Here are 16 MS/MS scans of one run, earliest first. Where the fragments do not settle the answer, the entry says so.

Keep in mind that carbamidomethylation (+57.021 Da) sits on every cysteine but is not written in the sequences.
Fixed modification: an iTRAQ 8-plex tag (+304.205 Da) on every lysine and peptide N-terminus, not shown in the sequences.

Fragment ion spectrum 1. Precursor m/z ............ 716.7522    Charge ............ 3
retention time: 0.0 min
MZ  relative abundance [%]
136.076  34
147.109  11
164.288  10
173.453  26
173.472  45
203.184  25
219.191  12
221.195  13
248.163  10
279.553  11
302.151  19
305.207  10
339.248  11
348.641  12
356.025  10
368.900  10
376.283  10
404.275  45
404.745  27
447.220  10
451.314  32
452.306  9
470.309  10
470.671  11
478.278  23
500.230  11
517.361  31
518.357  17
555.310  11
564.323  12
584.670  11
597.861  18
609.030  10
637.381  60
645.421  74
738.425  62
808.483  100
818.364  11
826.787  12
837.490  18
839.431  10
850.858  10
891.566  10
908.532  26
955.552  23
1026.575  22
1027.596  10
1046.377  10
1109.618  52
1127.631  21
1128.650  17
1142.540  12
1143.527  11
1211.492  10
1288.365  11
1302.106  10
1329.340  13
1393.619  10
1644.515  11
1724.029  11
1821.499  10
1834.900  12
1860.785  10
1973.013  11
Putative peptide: VIQYFATIAVTGEK, near certain, 99%
Fragment ions:
m/z 808.483: b4
m/z 645.421: b3
m/z 738.425: y4
m/z 637.381: y3
m/z 1109.618: b7-H2O
m/z 404.275: b1
m/z 136.076: Imm-Y
m/z 451.314: y1
m/z 517.361: b2
m/z 908.532: y6
m/z 955.552: b5
m/z 1026.575: b6
m/z 1127.631: b7
m/z 837.490: y5
m/z 376.283: a1

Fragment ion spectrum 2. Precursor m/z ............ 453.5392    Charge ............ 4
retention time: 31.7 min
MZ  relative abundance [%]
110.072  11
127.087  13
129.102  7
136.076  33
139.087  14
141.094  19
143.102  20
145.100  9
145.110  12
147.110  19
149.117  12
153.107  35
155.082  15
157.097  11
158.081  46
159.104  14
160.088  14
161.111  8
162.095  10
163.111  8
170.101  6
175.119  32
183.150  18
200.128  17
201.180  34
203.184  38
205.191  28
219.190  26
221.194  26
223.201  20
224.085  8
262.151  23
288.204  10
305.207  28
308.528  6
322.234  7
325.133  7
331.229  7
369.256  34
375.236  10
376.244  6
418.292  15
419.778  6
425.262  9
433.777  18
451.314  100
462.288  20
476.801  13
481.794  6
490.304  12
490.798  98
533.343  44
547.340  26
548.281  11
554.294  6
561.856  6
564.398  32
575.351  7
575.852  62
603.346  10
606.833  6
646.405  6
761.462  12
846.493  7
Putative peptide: KEGGLGPLK, near certain, 99%
Fragment ions:
m/z 451.314: y1
m/z 490.798: b4 2+
m/z 575.852: b6 2+
m/z 369.256: b1 2+
m/z 564.398: y2
m/z 305.207: cleaved tag
m/z 547.340: b5 2+
m/z 462.288: b3 2+
m/z 433.777: b2 2+
m/z 425.262: b2-NH3 2+
m/z 331.229: y3 2+
m/z 481.794: b4-H2O 2+

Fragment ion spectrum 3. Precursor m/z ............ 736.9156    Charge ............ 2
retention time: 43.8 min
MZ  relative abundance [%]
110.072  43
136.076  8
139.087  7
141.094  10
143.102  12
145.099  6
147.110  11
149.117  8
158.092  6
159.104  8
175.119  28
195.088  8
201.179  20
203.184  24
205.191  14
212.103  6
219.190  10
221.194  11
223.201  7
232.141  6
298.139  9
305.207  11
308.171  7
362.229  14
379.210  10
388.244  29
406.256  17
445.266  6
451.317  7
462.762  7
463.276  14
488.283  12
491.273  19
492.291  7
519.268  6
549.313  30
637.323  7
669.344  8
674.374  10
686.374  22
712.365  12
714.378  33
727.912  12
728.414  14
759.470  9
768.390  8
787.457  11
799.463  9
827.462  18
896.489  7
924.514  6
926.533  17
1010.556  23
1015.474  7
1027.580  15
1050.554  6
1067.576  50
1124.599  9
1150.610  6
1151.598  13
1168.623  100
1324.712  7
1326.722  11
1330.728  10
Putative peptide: TGPNLHGLFGR, near certain, 99%
Fragment ions:
m/z 1067.576: y10
m/z 110.072: Imm-H
m/z 549.313: y5
m/z 175.119: y1
m/z 1010.556: y9
m/z 686.374: y6
m/z 491.273: b7 2+
m/z 406.256: b1
m/z 728.414: prec-NH3 2+
m/z 463.276: b2
m/z 727.912: prec-H2O 2+
m/z 787.457: b5
m/z 674.374: b4
m/z 379.210: y3
m/z 759.470: a5
m/z 799.463: y7
m/z 669.344: y6-NH3
m/z 195.088: internal-HG
m/z 308.171: internal-LHG
m/z 896.489: y8-NH3
m/z 492.291: y4
m/z 462.762: b6 2+
m/z 212.103: internal-PN
m/z 232.141: y2
m/z 519.268: internal-PNLHG
m/z 924.514: b6
m/z 1050.554: y10-NH3
m/z 158.092: y1-NH3
m/z 445.266: b2-H2O

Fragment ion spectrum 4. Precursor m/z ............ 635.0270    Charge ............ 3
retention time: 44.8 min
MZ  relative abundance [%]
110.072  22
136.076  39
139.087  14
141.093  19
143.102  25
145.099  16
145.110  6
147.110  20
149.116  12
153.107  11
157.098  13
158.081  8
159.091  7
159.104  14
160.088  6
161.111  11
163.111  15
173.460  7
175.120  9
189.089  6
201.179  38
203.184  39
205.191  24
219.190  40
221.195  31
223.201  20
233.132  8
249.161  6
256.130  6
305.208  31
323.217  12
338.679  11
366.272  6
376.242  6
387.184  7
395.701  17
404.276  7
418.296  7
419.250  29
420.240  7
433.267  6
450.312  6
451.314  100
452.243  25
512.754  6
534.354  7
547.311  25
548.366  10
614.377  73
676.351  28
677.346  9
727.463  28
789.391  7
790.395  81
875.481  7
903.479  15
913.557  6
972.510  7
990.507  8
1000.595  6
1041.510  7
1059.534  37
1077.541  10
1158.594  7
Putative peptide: NQENISSVLYK, long shot, 35%; else NQENLSSVLYK, long shot, 30%; else NQENISSVIYK, long shot, 30%
Fragment ions, taking the likeliest candidate:
m/z 451.314: y1
m/z 790.395: b4
m/z 614.377: y2
m/z 136.076: Imm-Y
m/z 1059.534: b7-H2O
m/z 419.250: b1
m/z 676.351: b3
m/z 727.463: y3
m/z 547.311: b2
m/z 903.479: b5
m/z 1077.541: b7
m/z 990.507: b6
m/z 972.510: b6-H2O
m/z 1158.594: b8-H2O
m/z 875.481: a5
m/z 1000.595: y6
m/z 913.557: y5

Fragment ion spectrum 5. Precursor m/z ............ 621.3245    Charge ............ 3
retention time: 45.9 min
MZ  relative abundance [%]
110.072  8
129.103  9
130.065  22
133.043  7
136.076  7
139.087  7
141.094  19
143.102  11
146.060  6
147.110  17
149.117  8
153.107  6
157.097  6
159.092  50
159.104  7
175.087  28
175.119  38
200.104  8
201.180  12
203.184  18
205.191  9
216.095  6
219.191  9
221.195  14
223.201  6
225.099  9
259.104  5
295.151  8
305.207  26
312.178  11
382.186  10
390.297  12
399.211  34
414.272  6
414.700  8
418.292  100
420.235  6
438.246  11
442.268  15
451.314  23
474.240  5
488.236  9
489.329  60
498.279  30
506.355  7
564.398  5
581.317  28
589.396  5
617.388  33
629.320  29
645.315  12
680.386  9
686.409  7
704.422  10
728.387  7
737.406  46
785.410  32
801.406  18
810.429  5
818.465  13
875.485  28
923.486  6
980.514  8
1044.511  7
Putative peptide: LAQSNGWGVM[Oxidation]VSHR, likely, 75%; else LAQSNGW[Oxidation]GVMVSHR, long shot, 20%
Fragment ions, taking the likeliest candidate:
m/z 418.292: b1
m/z 489.329: b2
m/z 159.092: Imm-W
m/z 737.406: y7-CH4SO
m/z 175.119: y1
m/z 399.211: y3
m/z 617.388: b3
m/z 498.279: y4
m/z 581.317: y5-CH4SO
m/z 875.485: b6
m/z 801.406: y7
m/z 818.465: b5
m/z 645.315: y5
m/z 390.297: a1
m/z 312.178: y2
m/z 704.422: b4
m/z 382.186: y3-NH3
m/z 129.103: internal-GV-CO
m/z 225.099: internal-SH
m/z 680.386: y6-CH4SO
m/z 295.151: y2-NH3
m/z 110.072: Imm-H
m/z 980.514: y9-CH4SO
m/z 200.104: internal-AQ
m/z 686.409: b4-H2O
m/z 1044.511: y9
m/z 157.097: internal-GV
m/z 923.486: y8-CH4SO
m/z 589.396: a3
m/z 259.104: internal-SNG

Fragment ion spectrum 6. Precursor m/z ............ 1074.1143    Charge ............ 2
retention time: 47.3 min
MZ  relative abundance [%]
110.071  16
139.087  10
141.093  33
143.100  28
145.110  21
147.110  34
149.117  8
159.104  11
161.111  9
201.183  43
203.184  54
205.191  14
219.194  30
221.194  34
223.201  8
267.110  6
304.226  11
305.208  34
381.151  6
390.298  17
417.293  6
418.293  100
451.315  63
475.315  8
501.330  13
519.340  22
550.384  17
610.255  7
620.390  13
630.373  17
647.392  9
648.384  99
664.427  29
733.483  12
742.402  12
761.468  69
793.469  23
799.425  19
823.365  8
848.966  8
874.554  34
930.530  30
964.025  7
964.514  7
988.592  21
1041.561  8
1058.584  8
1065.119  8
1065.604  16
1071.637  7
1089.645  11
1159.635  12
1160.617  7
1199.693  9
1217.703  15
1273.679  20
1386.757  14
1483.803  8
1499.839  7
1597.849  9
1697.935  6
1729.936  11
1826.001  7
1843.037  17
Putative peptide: LTEIINTQHENVK, near certain, 99%
Fragment ions:
m/z 418.293: b1
m/z 648.384: b3
m/z 761.468: b4
m/z 451.315: y1
m/z 874.554: b5
m/z 930.530: y5
m/z 664.427: y3
m/z 793.469: y4
m/z 519.340: b2
m/z 988.592: b6
m/z 1273.679: y8
m/z 799.425: b11 2+
m/z 550.384: y2
m/z 390.298: a1
m/z 630.373: b3-H2O
m/z 1065.604: prec-NH3 2+
m/z 110.071: Imm-H
m/z 1217.703: b8
m/z 1386.757: y9
m/z 620.390: a3
m/z 501.330: b2-H2O
m/z 742.402: b10 2+
m/z 1159.635: y7
m/z 1729.936: y12
m/z 1089.645: b7
m/z 1597.849: b11
m/z 647.392: y3-NH3
m/z 1199.693: b8-H2O
m/z 1483.803: b10
m/z 1041.561: y6-NH3
m/z 848.966: b12 2+
m/z 1065.119: prec-H2O 2+
m/z 1058.584: y6
m/z 1071.637: b7-H2O
m/z 1499.839: y10
m/z 267.110: internal-HE
m/z 381.151: internal-HEN

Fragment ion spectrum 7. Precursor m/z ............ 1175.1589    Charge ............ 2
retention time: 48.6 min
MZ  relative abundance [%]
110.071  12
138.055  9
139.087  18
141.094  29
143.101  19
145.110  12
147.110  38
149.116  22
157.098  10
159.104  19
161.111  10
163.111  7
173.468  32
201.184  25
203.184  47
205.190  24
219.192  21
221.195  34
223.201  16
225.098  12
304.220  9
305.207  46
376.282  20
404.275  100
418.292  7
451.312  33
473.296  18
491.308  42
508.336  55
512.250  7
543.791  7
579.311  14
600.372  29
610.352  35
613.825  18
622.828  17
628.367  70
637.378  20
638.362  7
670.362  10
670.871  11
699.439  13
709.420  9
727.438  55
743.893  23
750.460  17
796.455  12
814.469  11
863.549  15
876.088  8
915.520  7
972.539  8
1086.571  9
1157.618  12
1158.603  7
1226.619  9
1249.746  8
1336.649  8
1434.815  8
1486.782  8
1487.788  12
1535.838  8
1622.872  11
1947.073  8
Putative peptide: VSHVSTGGGASLELLEGK, near certain, 99%
Fragment ions:
m/z 404.275: b1
m/z 628.367: b3
m/z 727.438: b4
m/z 508.336: y2
m/z 491.308: b2
m/z 610.352: b3-H2O
m/z 451.312: y1
m/z 600.372: a3
m/z 743.893: b13 2+
m/z 637.378: y3
m/z 376.282: a1
m/z 473.296: b2-H2O
m/z 613.825: b11-H2O 2+
m/z 750.460: y4
m/z 622.828: b11 2+
m/z 863.549: y5
m/z 579.311: b10 2+
m/z 699.439: a4
m/z 1157.618: b10
m/z 110.071: Imm-H
m/z 796.455: b5-H2O
m/z 225.098: internal-SH
m/z 1487.788: b13 isotope
m/z 814.469: b5
m/z 1622.872: y14
m/z 670.362: b12-H2O 2+
m/z 709.420: b4-H2O
m/z 1226.619: b11-H2O
m/z 1086.571: b9
m/z 1486.782: b13
m/z 1434.815: y12
m/z 972.539: b7
m/z 1535.838: y13
m/z 915.520: b6
m/z 543.791: b9 2+

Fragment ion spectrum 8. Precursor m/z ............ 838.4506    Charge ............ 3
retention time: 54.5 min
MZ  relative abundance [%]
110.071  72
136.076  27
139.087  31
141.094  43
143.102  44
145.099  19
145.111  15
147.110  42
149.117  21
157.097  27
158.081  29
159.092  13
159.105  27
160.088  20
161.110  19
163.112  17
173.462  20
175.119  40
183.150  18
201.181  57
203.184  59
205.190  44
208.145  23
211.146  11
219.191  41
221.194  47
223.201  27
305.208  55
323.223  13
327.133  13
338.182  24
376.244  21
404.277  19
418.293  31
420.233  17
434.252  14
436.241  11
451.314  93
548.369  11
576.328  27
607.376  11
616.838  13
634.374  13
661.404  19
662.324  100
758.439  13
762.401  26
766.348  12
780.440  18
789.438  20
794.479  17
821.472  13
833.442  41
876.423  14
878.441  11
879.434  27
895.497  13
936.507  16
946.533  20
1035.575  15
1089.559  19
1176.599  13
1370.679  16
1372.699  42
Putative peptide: EAAWAITNATSGGSAEQIK, very likely, 90%
Fragment ions:
m/z 451.314: y1
m/z 833.442: b5
m/z 576.328: b3
m/z 762.401: b4
m/z 946.533: b6
m/z 434.252: b1
m/z 159.092: Imm-W

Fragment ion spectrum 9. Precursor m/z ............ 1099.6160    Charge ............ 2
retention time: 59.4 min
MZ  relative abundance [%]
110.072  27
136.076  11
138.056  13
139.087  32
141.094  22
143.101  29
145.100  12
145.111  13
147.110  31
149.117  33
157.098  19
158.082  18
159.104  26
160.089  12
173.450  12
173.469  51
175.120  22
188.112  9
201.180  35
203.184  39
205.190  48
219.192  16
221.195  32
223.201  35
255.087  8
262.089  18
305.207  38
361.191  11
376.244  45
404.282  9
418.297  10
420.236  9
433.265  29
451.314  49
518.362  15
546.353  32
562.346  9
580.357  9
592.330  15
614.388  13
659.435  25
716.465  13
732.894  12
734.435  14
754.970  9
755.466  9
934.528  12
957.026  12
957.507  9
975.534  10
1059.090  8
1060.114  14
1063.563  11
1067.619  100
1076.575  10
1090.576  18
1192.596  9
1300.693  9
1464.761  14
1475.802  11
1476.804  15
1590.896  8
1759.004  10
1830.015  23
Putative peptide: AGLLGLLEEM[Oxidation]RDEK, near certain, 99%
Fragment ions:
m/z 1067.619: prec-CH4SO 2+
m/z 451.314: y1
m/z 376.244: b1
m/z 546.353: b3
m/z 433.265: b2
m/z 659.435: b4
m/z 518.362: a3
m/z 1464.761: y9-H2O
m/z 716.465: b5
m/z 732.894: y9-H2O 2+
m/z 1063.563: y6-CH4SO
m/z 562.346: y2-H2O
m/z 580.357: y2
m/z 1192.596: y7-CH4SO

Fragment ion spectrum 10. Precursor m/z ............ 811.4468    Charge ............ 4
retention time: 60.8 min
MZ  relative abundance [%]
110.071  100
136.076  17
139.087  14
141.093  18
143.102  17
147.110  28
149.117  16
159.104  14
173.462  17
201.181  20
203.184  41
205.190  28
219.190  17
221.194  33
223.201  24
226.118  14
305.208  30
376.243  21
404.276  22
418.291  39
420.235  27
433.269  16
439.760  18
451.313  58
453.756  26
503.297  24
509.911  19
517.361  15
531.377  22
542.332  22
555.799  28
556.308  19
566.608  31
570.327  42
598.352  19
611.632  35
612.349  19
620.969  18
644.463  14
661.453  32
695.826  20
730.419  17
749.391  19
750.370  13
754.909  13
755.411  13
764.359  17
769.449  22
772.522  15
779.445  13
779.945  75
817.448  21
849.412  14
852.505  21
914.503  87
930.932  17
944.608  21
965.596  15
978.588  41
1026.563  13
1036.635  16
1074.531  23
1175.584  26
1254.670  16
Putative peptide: VIHDHFGIVEGLM[Oxidation]TTVHAITATQK, very likely, 90%
Fragment ions:
m/z 110.071: Imm-H
m/z 451.313: y1
m/z 555.799: b7 2+
m/z 453.756: b5 2+
m/z 404.276: b1
m/z 769.449: b4
m/z 852.505: y5
m/z 612.349: b8 2+
m/z 1036.635: y7
m/z 965.596: y6
m/z 517.361: b2
m/z 755.411: b11 2+ isotope
m/z 1026.563: b16-H2O 2+
m/z 754.909: b11 2+
Probable second peptide in the scan: LLLQATPQFHPGYPLK [z=3] - b2 531.377, b3 644.463, y3 661.453, b4 772.522, b6 944.608, y6 978.588

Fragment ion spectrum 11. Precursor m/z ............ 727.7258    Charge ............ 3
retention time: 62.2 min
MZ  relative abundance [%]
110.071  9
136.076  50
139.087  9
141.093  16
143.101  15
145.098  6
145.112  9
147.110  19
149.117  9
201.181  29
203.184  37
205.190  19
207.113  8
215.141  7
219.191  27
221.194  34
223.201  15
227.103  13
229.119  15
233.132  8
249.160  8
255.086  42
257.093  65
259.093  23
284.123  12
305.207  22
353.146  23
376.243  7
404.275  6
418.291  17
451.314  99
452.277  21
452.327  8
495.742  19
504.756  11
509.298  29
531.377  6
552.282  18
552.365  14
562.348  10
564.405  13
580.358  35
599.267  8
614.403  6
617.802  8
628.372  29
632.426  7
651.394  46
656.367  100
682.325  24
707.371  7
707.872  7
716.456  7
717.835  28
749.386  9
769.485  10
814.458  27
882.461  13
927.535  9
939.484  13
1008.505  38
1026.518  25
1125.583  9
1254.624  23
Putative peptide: FGFPEGSVELYAEK, near certain, 99%
Fragment ions:
m/z 656.367: b3
m/z 451.314: y1
m/z 136.076: Imm-Y
m/z 651.394: y3
m/z 1008.505: b7-H2O
m/z 580.358: y2
m/z 628.372: a3
m/z 509.298: b2
m/z 814.458: y4
m/z 1026.518: b7
m/z 1254.624: b9
m/z 452.277: b1
m/z 229.119: internal-VE
m/z 939.484: b6
m/z 882.461: b5
m/z 227.103: internal-PE
m/z 284.123: internal-PEG
m/z 562.348: y2-H2O
m/z 927.535: y5
m/z 1125.583: b8
m/z 599.267: internal-PEGSVE

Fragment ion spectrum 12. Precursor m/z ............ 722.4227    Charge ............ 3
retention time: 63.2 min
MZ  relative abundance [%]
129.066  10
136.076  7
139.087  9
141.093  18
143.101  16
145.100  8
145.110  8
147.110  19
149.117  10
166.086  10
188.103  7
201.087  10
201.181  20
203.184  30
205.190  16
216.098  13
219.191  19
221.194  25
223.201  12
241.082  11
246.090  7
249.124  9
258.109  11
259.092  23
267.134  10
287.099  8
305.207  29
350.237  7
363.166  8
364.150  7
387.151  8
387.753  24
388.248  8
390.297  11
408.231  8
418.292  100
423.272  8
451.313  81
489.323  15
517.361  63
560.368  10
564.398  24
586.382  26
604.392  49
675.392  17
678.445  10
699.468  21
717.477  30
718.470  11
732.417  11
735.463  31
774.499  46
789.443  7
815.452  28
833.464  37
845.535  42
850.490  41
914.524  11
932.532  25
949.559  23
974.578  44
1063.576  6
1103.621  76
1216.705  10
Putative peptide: LVSIGAEEIVDGNLK, near certain, 99%
Fragment ions:
m/z 418.292: b1
m/z 451.313: y1
m/z 1103.621: b8
m/z 517.361: b2
m/z 604.392: b3
m/z 774.499: b5
m/z 974.578: b7
m/z 845.535: b6
m/z 850.490: y5
m/z 833.464: y5-NH3
m/z 735.463: y4
m/z 717.477: b4
m/z 586.382: b3-H2O
m/z 932.532: y6-NH3
m/z 564.398: y2
m/z 949.559: y6
m/z 259.092: internal-EE
m/z 699.468: b4-H2O
m/z 390.297: a1
m/z 258.109: internal-GAE
m/z 241.082: internal-EE-H2O
m/z 1216.705: b9
m/z 129.066: internal-GA
m/z 201.087: internal-AE
m/z 678.445: y3
m/z 287.099: internal-DGN
m/z 387.151: internal-GAEE

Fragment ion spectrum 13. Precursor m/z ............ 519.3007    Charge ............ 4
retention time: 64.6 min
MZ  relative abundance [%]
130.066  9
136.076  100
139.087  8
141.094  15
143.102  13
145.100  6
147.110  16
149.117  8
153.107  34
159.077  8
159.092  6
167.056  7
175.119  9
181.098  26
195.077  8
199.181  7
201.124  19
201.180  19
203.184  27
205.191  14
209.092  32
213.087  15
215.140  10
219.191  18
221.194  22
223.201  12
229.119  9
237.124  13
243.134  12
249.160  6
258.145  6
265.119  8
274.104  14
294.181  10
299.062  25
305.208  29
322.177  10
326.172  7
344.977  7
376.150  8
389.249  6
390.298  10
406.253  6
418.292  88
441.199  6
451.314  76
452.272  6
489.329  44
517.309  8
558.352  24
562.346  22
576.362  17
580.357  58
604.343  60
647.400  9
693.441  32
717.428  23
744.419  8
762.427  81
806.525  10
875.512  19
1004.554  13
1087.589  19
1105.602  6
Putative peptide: LASADIETYLLEK, near certain, 99%
Fragment ions:
m/z 136.076: Imm-Y
m/z 418.292: b1
m/z 762.427: b5
m/z 451.314: y1
m/z 580.357: y2
m/z 489.329: b2
m/z 693.441: y3
m/z 558.352: b3-H2O
m/z 562.346: y2-H2O
m/z 201.124: internal-DI-CO
m/z 1087.589: b8-H2O
m/z 875.512: b6
m/z 576.362: b3
m/z 274.104: internal-SAD
m/z 1004.554: b7
m/z 237.124: internal-TY-CO
m/z 243.134: internal-IE
m/z 390.298: a1
m/z 215.140: internal-IE-CO
m/z 806.525: y4
m/z 229.119: internal-DI
m/z 647.400: b4
m/z 744.419: b5-H2O
m/z 265.119: internal-TY
m/z 159.077: internal-AS
m/z 1105.602: b8

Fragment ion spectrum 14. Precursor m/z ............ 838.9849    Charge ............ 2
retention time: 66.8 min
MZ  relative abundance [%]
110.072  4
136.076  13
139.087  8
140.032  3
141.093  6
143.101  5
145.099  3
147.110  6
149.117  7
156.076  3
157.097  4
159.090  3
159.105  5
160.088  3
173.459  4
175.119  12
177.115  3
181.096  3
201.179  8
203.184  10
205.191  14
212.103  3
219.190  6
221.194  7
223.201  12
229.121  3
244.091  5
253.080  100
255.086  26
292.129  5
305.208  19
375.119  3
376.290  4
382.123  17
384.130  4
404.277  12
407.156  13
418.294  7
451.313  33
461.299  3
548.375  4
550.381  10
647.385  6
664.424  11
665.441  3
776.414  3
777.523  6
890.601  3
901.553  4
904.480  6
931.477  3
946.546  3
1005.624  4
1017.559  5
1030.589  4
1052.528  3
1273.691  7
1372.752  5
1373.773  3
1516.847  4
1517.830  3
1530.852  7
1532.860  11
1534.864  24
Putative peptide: VGWEQLLTSIAR, very likely, 90%
Fragment ions:
m/z 404.277: b1
m/z 175.119: y1
m/z 1273.691: y11
m/z 904.480: b5
m/z 647.385: b3
m/z 1017.559: b6
m/z 1030.589: y9
m/z 901.553: y8
m/z 376.290: a1
m/z 461.299: b2
m/z 776.414: b4
m/z 159.090: Imm-W

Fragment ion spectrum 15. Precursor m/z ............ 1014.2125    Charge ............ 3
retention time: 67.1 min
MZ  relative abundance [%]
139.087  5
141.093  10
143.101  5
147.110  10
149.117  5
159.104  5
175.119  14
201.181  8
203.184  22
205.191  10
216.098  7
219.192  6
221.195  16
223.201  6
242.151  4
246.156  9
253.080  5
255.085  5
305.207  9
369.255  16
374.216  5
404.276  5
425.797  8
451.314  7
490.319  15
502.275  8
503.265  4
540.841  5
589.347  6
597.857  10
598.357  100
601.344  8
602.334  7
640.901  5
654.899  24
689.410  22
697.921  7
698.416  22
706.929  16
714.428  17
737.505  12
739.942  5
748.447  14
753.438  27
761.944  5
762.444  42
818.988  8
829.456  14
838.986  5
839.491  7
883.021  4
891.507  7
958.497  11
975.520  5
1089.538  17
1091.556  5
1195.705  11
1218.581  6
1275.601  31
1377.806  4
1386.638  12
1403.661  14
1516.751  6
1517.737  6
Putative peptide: KLETDISQIQGEMEDIVQEAR, very likely, 90%
Fragment ions:
m/z 598.357: b5 2+
m/z 762.444: b8 2+
m/z 753.438: b8-H2O 2+
m/z 654.899: b6 2+
m/z 698.416: b7 2+
m/z 689.410: b7-H2O 2+
m/z 369.255: b1 2+
m/z 490.319: b3 2+
m/z 175.119: y1
m/z 1386.638: y12-H2O
m/z 737.505: b1
m/z 1195.705: b5
m/z 246.156: y2
m/z 818.988: b9 2+
m/z 425.797: b2 2+
m/z 216.098: internal-SQ
m/z 602.334: y5
m/z 589.347: b5-H2O 2+
m/z 1517.737: y13
m/z 540.841: b4 2+
m/z 503.265: y4
m/z 883.021: b10 2+
m/z 1377.806: b7-H2O
m/z 242.151: internal-QI

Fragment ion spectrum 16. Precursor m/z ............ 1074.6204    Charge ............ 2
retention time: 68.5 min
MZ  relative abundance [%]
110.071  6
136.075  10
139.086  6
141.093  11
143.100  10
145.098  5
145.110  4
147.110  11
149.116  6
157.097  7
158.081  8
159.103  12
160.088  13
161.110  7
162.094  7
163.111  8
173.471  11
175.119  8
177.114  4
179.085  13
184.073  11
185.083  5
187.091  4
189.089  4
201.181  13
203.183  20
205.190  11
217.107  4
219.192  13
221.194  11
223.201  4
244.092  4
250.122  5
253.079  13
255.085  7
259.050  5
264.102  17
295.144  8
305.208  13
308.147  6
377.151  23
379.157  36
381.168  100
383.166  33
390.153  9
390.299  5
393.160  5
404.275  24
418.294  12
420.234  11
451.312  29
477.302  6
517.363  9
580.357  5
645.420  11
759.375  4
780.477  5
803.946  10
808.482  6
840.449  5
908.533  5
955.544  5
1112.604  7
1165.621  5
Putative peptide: VIQYFATIAVTGEK, very likely, 90%
Fragment ions:
m/z 451.312: y1
m/z 404.275: b1
m/z 305.208: cleaved tag
m/z 645.420: b3
m/z 136.075: Imm-Y
m/z 517.363: b2
m/z 808.482: b4
m/z 580.357: y2
m/z 955.544: b5
m/z 908.533: y6

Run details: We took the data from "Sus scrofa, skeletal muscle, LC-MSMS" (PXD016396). Species of origin: Sus scrofa domesticus. The protease used was trypsin. Run on Orbitrap Fusion, fragmented with HCD.